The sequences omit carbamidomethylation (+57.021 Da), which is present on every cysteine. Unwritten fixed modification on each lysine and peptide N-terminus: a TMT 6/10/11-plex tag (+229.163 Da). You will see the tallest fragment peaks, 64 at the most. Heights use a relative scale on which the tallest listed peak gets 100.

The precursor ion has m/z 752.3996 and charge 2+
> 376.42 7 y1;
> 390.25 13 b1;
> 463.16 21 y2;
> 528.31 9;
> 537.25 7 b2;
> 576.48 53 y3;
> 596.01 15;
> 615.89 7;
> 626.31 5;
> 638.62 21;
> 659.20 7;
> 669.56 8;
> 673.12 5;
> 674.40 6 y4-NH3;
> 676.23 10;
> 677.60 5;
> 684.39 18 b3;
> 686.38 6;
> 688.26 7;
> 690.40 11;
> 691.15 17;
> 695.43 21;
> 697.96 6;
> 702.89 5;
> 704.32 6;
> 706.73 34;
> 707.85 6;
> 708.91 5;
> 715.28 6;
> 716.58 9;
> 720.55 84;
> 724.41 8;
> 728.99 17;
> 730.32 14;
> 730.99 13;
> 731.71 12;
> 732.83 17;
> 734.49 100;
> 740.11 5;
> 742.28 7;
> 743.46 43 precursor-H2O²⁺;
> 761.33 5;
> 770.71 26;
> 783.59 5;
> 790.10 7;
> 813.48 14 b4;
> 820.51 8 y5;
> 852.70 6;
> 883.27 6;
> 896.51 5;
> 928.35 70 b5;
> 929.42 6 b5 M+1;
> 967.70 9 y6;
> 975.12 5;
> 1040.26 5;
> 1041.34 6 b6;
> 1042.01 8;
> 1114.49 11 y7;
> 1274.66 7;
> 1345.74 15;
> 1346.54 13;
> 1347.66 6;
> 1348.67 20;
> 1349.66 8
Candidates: {"CFFEDLSK": "99%"}
Elemental formula: C63[13C]8H108N12[15N]2O19S; Share of listed intensity explained: 31%; Source protein: Endosomal protein P24B (EMP24, P32803); Location: 32-39; Residues whose order the peaks leave open: none

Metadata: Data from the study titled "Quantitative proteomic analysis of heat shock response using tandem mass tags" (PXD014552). Sampled organism(s): Saccharomyces cerevisiae. MS2 resolution: low (0.5 m/z tolerance).